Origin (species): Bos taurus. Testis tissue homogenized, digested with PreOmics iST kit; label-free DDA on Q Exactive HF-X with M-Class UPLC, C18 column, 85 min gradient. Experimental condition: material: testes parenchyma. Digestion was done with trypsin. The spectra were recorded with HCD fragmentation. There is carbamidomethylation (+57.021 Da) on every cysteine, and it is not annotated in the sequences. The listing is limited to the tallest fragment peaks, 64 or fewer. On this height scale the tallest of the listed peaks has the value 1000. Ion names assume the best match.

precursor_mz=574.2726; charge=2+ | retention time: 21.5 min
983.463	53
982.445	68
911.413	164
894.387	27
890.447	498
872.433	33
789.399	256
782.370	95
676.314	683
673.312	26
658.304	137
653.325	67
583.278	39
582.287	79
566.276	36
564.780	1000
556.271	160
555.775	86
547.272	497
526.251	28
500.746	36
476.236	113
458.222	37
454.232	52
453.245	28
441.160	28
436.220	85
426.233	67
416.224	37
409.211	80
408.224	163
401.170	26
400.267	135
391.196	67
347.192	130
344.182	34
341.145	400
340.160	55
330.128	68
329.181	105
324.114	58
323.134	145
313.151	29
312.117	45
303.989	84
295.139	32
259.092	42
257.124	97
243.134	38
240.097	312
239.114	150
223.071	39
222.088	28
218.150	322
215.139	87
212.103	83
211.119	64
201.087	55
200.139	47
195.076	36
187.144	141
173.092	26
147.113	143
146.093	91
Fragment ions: 147.113 [y(1)] | 391.196 [y(7)-NH3++] | 400.267 [y(3)] | 500.746 [y(9)++] | 982.445 [y(9)-H2O]
Match: FDSDAPDPRK
Confidence: 50%
Runners-up: another sequence or form (50%)